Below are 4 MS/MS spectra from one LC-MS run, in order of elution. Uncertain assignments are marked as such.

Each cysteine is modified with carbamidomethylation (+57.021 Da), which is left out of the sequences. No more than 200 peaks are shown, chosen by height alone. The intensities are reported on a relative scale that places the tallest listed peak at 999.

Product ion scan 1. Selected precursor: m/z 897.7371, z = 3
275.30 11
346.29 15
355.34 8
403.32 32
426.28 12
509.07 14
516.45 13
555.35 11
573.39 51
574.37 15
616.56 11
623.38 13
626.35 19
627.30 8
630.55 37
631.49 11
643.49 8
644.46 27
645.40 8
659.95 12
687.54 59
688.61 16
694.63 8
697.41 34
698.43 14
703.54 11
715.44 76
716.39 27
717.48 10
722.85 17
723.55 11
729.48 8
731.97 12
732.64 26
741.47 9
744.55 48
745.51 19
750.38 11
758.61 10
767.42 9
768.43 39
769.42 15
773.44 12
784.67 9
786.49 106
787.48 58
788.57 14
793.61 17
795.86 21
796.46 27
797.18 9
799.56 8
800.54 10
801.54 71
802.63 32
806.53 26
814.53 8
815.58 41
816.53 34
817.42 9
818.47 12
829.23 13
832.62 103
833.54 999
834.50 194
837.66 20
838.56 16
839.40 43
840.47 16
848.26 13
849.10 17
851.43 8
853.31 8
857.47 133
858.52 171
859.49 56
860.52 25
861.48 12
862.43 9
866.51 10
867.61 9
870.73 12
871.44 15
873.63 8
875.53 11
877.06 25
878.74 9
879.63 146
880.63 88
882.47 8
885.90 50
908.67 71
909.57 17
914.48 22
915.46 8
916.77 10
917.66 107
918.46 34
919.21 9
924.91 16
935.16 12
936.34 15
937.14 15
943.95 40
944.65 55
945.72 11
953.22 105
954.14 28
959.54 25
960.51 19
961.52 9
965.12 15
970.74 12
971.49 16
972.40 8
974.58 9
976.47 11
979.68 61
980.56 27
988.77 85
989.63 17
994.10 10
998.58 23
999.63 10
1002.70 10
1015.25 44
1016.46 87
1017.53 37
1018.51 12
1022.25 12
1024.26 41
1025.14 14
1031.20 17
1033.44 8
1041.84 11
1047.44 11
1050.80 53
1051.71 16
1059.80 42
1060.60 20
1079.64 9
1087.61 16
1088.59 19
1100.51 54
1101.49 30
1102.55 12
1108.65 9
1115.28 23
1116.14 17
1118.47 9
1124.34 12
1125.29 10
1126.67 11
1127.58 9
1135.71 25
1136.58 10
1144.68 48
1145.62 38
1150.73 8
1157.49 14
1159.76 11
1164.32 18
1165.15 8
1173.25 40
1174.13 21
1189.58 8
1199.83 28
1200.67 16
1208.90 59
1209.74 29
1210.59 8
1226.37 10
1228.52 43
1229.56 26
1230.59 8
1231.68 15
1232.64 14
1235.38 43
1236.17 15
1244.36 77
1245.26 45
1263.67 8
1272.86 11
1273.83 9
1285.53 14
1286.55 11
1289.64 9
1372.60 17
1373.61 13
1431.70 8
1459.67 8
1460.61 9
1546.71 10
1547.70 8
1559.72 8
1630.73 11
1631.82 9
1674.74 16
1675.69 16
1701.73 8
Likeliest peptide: EGADAEAAAAGGEGAGSSSGAGTGGGGGGLGAAGK isolated at M+1 (prob. 0.99)
Modified residues: none | Order not shown by the fragments: E1-A7, G12-E13, G14-A15, G16-S19, G20-A21, G28-L30, A32-K35
Peaks accounted for:
y5 403.32
y8 630.55
y9 687.54
y10 744.55
y11 801.54
y12 858.52
y13 959.54
y14 1016.46
y16 1144.68
y25++ 917.66
y26++ 953.22
y27++ 988.77
y28++ 1024.26
b7 644.46
b8 715.44
b9 786.49
b10 857.47
b11 914.48
b13 1100.51
b15 1228.52
b31++ 1173.25
y14-H2O 998.58
b8-H2O 697.41
b9-H2O 768.43
b10-H2O 839.40
b30-H2O++ 1135.71
y8 isotope 631.49
b7 isotope 645.40
y9 isotope 688.61
b8-H2O isotope 698.43
b8 isotope 716.39
y10 isotope 745.51
b9-H2O isotope 769.42
b9 isotope 787.48
b10-H2O isotope 840.47
y12 isotope 859.49
b11 isotope 915.46
y13 isotope 960.51
y14-H2O isotope 999.63
y14 isotope 1017.53
b13 isotope 1101.49
y16 isotope 1145.62
b15 isotope 1229.56

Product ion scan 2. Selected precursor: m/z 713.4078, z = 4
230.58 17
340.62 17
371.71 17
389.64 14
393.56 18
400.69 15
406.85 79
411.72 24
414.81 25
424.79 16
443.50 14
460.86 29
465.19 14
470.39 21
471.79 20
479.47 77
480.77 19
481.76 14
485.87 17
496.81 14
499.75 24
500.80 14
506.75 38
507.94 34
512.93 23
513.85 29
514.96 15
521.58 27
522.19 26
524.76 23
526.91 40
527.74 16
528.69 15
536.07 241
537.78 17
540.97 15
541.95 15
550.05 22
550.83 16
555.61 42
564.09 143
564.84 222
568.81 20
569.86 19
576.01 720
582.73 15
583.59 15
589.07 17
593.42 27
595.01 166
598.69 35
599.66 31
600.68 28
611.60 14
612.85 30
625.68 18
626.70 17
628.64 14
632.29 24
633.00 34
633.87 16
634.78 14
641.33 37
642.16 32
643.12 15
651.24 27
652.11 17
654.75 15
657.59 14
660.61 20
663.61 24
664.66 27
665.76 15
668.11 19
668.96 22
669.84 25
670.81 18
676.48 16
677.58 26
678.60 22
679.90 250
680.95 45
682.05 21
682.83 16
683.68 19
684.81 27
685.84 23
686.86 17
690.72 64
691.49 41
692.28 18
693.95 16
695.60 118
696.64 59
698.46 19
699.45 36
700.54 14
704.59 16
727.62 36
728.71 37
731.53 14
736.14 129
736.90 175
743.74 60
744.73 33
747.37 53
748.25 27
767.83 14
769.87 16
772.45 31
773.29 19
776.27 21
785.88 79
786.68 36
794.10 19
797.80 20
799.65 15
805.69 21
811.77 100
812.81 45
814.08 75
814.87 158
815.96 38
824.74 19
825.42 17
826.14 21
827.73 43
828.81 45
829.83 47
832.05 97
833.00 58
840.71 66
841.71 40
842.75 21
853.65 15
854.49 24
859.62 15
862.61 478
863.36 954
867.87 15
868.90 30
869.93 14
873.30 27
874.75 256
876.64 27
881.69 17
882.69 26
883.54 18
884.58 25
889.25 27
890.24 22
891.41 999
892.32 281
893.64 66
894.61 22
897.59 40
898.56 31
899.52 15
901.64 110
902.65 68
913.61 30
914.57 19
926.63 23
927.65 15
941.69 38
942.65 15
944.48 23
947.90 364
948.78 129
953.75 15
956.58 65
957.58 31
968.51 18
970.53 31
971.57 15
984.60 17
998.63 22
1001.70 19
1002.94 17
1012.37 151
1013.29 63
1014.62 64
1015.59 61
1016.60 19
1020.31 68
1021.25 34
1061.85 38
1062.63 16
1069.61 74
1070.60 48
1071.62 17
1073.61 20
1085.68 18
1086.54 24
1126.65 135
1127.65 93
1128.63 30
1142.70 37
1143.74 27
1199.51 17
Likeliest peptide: TKKPLCVELGPGVLGNIFDGIQRPLK isolated at M+1 (prob. 0.55) / TKKPLCVELGPGVLGN(+0.98)IFDGIQRPLK (prob. 0.40) / TKKPLCVELGPGVLGNIFDGIQ(+0.98)RPLK (prob. 0.05)
The 1 Da shift has two readings: isotope or deamidation.
Peaks accounted for (first sequence):
y7 811.77
y8 926.63
y9 1073.61
y13++ 736.14
y16++ 862.61
y17++ 891.41
y18++ 947.90
y19++ 1012.37
b8 956.58
b9 1069.61
b10 1126.65
b10++ 564.09
y7 isotope 812.81
y8 isotope 927.65
b8 isotope 957.58
b9 isotope 1070.60
b10 isotope 1127.65

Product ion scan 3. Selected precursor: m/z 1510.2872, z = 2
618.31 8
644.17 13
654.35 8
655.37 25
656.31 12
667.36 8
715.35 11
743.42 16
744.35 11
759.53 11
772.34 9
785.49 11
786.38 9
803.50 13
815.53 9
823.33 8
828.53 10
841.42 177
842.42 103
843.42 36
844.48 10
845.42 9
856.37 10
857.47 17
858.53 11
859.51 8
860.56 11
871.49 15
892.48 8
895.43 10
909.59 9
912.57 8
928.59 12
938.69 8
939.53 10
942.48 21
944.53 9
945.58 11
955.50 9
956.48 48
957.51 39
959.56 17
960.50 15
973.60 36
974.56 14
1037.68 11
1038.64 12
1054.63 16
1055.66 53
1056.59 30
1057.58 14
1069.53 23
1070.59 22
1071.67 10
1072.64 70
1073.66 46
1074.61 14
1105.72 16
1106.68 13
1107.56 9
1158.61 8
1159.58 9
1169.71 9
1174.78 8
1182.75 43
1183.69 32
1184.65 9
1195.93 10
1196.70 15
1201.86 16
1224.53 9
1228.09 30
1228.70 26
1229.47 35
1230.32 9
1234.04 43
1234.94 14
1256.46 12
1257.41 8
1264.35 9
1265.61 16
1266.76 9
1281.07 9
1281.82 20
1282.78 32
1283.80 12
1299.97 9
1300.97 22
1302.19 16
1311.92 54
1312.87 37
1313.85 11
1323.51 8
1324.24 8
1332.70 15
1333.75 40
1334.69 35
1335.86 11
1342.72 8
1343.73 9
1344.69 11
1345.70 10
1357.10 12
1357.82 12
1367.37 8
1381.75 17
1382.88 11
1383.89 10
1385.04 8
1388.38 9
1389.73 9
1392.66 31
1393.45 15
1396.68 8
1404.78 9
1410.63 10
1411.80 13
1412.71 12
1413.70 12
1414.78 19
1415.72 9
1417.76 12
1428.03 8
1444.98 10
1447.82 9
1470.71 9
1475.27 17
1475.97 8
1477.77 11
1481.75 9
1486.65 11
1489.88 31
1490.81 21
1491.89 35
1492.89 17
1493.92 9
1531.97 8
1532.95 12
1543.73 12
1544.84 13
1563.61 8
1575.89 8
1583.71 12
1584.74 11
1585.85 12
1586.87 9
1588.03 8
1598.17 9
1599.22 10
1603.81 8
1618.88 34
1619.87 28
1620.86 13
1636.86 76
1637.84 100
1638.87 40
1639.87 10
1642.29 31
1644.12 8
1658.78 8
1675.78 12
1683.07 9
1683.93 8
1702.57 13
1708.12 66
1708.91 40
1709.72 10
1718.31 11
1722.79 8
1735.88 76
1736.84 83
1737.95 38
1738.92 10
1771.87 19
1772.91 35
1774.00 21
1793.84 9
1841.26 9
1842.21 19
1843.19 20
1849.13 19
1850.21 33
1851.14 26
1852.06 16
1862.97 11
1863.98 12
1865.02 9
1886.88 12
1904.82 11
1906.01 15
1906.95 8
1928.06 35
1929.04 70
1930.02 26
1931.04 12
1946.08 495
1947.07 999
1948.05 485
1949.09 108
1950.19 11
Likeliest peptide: YAAIAQNAGLVPIVEPEVLLDGEHDIDR isolated at M+2 (prob. 0.99)
Modified residues: none | Order not shown by the fragments: Y1-L10, P12-I13, E15-V18, L20-D21, G22-E23, H24-R28
Peaks accounted for:
y5 655.37
y7 841.42
y9 1069.53
y10 1182.75
y14 1636.86
y15 1735.88
y17 1946.08
b10 973.60
b11 1072.64
b13 1282.78
y14-H2O 1618.88
y17-H2O 1928.06
y17-NH3 1929.04
b11-NH3 1055.66
y5 isotope 656.31
b10 isotope 974.56
b11-NH3 isotope 1056.59
b11 isotope 1073.66
y10 isotope 1183.69
b13 isotope 1283.80
y15 isotope 1736.84
y17-NH3 isotope 1930.02

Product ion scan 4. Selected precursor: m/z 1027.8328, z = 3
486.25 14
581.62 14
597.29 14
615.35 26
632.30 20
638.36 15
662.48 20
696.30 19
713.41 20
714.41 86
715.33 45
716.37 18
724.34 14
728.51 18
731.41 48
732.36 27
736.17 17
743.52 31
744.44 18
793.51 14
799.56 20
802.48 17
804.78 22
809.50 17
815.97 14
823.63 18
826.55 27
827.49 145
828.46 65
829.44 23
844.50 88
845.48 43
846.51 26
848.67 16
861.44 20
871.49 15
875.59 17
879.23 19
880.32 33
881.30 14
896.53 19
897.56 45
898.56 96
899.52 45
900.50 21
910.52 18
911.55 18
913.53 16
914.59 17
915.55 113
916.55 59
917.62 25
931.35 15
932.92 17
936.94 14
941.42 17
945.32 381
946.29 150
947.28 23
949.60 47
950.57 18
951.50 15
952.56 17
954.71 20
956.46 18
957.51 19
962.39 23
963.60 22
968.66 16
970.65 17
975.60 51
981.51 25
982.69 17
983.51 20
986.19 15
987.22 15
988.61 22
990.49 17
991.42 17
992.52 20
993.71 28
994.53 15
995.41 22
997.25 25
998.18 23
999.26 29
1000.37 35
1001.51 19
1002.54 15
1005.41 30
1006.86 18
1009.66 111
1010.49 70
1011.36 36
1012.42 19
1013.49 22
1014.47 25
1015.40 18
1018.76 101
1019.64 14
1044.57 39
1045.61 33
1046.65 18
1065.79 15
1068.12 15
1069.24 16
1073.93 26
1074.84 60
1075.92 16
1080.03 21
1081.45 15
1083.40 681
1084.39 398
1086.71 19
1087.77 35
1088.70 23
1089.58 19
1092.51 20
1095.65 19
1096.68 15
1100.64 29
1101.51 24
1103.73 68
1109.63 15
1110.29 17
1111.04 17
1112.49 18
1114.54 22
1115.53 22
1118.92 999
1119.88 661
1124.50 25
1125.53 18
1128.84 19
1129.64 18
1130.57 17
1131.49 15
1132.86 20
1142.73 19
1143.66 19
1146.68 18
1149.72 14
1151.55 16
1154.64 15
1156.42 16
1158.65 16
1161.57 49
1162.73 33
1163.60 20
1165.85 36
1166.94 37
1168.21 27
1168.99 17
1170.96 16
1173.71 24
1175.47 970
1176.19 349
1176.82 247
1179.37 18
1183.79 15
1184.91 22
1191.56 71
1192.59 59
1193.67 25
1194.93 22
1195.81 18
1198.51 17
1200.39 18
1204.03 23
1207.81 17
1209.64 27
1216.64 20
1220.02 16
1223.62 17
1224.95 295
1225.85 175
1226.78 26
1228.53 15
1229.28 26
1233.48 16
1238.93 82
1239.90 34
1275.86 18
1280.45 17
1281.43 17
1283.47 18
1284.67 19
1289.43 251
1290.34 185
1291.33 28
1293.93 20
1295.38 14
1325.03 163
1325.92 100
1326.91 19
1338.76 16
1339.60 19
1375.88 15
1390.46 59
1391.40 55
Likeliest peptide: GNEMAEVLAEFPALTMTLPDGREESIMK isolated at M+2 (prob. 0.90)
Modified residues: none | Order not shown by the fragments: G1-M4, P12-L18, P19-D20, G21-K28
Peaks accounted for:
y8 949.60
y10 1161.57
y17++ 945.32
y18++ 1018.76
y19++ 1083.40
y20++ 1118.92
y21++ 1175.47
y22++ 1224.95
y23++ 1289.43
y24++ 1325.03
b7 731.41
b8 844.50
b9 915.55
b10 1044.57
b11 1191.56
y18-H2O++ 1009.66
b7-NH3 714.41
b8-NH3 827.49
b9-NH3 898.56
b7-NH3 isotope 715.33
b7 isotope 732.36
b8-NH3 isotope 828.46
b8 isotope 845.48
b9-NH3 isotope 899.52
b9 isotope 916.55
y8 isotope 950.57
y10 isotope 1162.73
b11 isotope 1192.59

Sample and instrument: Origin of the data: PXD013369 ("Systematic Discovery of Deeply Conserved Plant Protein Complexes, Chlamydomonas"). Sample source (organism): Chlamydomonas reinhardtii. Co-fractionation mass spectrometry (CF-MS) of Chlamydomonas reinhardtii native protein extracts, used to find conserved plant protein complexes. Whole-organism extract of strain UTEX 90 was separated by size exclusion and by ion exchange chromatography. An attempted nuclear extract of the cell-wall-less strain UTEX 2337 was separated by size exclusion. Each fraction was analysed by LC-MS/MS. The sample: run type: fraction series; material: whole cells; fraction: 50. Proteolysis was carried out with trypsin. The fragmentation method was CID. Fragment m/z values are accurate only to about 0.5.